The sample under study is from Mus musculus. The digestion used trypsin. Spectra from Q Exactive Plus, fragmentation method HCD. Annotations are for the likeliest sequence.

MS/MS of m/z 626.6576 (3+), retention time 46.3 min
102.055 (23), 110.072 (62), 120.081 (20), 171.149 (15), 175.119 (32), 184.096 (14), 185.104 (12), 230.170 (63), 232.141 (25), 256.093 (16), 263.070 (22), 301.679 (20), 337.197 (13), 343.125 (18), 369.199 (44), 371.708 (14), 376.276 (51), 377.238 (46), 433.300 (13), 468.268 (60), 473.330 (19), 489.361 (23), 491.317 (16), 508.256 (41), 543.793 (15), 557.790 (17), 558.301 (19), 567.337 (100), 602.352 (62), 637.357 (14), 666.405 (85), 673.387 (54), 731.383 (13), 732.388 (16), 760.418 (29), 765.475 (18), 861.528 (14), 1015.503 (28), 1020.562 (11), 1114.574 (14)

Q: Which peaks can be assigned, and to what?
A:
m/z 175.12: y1
m/z 232.14: y2
m/z 369.20: y3
m/z 185.10: y3++
m/z 468.27: y4
m/z 567.34: y5
m/z 666.41: y6
m/z 765.48: y7
m/z 377.24: b1
m/z 602.35: b3
m/z 673.39: b4
m/z 760.42: b5
m/z 1020.56: y10-H3PO4
m/z 1015.50: b8-H3PO4
m/z 1114.57: b9-H3PO4
m/z 110.07: H immonium
m/z 120.08: F immonium
m/z 230.17: intact tag

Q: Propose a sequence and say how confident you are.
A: [TMT6plex]-FPQASAS[Phospho]DVVVVHGR
Reliability: highly likely

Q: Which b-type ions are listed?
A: b1, b3, b4 and b5.

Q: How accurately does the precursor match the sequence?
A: Theory gives m/z 626.6539; the error is then +5.9 ppm.

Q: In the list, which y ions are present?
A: y1, y2, y3, y4, y5, y6 and y7.

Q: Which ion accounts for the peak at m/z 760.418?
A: m/z 760.418 represents b5, namely the first 5 residues (FPQAS), charge 1+.